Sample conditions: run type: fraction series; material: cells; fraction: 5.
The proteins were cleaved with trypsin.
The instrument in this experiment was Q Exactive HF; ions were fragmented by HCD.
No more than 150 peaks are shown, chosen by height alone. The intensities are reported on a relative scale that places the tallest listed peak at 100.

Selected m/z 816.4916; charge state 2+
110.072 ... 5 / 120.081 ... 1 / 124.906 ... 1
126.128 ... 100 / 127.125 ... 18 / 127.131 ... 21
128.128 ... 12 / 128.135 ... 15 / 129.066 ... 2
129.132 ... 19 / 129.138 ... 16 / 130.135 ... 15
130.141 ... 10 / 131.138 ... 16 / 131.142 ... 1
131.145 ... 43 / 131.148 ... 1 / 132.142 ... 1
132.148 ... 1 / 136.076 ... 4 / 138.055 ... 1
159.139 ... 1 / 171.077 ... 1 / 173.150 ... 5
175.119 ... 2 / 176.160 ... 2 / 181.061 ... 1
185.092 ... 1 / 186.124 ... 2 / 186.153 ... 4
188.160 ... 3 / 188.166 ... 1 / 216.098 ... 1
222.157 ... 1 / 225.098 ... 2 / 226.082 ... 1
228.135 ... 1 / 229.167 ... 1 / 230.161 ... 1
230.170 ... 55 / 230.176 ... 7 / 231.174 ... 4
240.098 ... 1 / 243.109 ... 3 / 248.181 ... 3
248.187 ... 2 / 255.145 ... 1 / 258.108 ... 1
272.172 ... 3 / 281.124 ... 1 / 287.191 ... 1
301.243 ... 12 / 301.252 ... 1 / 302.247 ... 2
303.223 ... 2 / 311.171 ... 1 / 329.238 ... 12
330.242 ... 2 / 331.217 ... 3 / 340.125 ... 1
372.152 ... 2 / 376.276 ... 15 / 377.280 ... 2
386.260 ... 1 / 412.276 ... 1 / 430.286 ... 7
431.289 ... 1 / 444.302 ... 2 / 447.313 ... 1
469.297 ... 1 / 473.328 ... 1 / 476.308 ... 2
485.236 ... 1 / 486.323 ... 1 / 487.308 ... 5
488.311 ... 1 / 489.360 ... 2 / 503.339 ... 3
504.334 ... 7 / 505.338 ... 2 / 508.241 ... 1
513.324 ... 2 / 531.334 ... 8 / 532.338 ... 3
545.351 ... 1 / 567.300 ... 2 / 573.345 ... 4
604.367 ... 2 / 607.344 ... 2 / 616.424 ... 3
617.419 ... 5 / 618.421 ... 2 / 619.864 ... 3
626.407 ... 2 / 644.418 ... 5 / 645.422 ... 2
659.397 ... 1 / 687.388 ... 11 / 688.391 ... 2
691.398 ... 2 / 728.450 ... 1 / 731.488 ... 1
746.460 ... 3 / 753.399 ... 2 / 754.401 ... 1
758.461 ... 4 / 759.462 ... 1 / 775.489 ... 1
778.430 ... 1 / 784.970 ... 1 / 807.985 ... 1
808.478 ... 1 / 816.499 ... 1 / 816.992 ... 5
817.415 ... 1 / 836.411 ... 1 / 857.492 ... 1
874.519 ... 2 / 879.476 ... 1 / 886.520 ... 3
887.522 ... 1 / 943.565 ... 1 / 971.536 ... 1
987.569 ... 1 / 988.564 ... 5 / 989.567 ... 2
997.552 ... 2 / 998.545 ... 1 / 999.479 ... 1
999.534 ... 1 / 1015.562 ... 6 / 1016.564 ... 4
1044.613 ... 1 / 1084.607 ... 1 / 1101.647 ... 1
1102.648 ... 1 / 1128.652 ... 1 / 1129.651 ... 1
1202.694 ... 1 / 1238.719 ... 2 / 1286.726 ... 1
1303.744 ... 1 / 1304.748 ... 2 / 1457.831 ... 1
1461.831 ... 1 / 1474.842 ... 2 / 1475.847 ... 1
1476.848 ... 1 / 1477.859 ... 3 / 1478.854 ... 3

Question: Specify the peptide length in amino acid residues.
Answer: A total of 10 residues.

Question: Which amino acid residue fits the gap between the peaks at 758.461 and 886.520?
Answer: A gap of 128.059 fits glutamine (Q), residue mass 128.059.

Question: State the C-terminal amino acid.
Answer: K, lysine.

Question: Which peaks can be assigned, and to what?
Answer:
376.276	y1 +K[+229.1629]
504.334	y2 +Q
617.419	y3 +I
746.460	y4 +E
874.519	y5 +Q
988.564	y6 +N
1101.647	y7 +I
1202.694	y8 +T
1303.744	y9 +T
329.238	b1 +[+229.1629]-V
430.286	b2 +T
531.334	b3 +T
644.418	b4 +I
758.461	b5 +N
886.520	b6 +Q
1015.562	b7 +E
1128.652	b8 +I
486.323	y2-18
487.308	y2-17
728.450	y4-18
857.492	y5-17
971.536	y6-17
1286.726	y9-17
412.276	b2-18
513.324	b3-18
626.407	b4-18
997.552	b7-18
301.243	a1
503.339	a3
616.424	a4
987.569	a7
807.985	p-17^2
372.152	internal NQE
485.236	internal INQE
230.170	intact tag
126.128	reporter ion
127.125	reporter ion
127.131	reporter ion
128.128	reporter ion
128.135	reporter ion
129.132	reporter ion
129.138	reporter ion
130.135	reporter ion
130.141	reporter ion
131.138	reporter ion
131.142	reporter ion
131.145	reporter ion
131.148	reporter ion
132.148	reporter ion M+1
231.174	intact tag M+1
302.247	a1 M+1
330.242	b1 M+1
377.280	y1 M+1
431.289	b2 M+1
488.311	y2-17 M+1
505.338	y2 M+1
532.338	b3 M+1
618.421	y3 M+1
645.422	b4 M+1
759.462	b5 M+1
887.522	b6 M+1
989.567	y6 M+1
1016.564	b7 M+1
1102.648	y7 M+1
1129.651	b8 M+1
1304.748	y9 M+1

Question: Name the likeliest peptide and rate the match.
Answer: [+229.1629]-VTTINQEIQK[+229.1629] (99%)

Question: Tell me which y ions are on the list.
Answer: y1, y2, y3, y4, y5, y6, y7, y8 and y9.

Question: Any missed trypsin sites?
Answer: None.

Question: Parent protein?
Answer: Kinetochore protein Nuf2 (NUF2, Q9BZD4), residues 391 to 400.

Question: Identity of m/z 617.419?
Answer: Identity of m/z 617.419: y3 - the last 3 residues (IQK), charge 1+.